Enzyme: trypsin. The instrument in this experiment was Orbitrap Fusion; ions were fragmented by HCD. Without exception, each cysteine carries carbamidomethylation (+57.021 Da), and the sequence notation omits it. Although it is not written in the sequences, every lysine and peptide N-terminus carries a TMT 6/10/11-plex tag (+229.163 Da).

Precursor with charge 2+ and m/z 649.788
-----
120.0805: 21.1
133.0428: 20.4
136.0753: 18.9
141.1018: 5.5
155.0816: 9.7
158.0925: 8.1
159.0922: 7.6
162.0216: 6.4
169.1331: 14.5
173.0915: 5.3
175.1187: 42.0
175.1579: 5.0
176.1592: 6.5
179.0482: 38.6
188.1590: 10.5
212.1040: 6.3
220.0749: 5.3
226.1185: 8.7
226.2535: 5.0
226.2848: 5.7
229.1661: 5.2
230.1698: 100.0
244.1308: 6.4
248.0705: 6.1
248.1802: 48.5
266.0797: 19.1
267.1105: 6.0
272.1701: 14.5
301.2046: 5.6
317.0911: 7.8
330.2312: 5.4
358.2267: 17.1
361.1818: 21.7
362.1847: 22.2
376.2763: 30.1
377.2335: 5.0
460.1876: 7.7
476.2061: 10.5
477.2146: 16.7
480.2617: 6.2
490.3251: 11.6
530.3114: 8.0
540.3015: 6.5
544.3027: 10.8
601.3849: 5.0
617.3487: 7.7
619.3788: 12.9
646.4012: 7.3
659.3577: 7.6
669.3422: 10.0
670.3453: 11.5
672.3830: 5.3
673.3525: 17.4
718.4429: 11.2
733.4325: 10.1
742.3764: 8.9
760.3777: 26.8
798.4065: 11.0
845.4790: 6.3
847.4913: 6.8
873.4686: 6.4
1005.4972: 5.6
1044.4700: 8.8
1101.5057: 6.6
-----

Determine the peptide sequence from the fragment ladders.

The precursor is at m/z 649.788, its charge is 2+, and its neutral mass is 1297.561 Da.

The b series goes from the N-terminus, and its starting value is a proton (1.007):
b1 358.2267: +357.2194 = Q with the terminal +229.16
b2 544.3027: +186.0760 = W
b3 673.3525: +129.0498 = E
b4 760.3777: +87.0252 = S
b5 873.4686: +113.0909 = L/I
MH+ less water exceeds the last b ion by 407.09, corresponding to a gap that this step does not resolve

Result: QWESL[407.09 Da], incomplete where a mass is shown. Read L as L or I.

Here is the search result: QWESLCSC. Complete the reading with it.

407.09: C[+57.0215]SC[+57.0215], 407.093 by calculation
Whole peptide: calculated 1297.563 Da, measured 1297.561.

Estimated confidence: 0.99
Peaks accounted for:
mz,ion
230.17,intact tag
179.05,y1
760.38,b4
133.04,imm C(cam)
266.08,y2
673.35,b3
358.23,b1
544.30,b2
742.38,b4-H2O
159.09,imm W
873.47,b5
248.07,y2-H2O
330.23,a1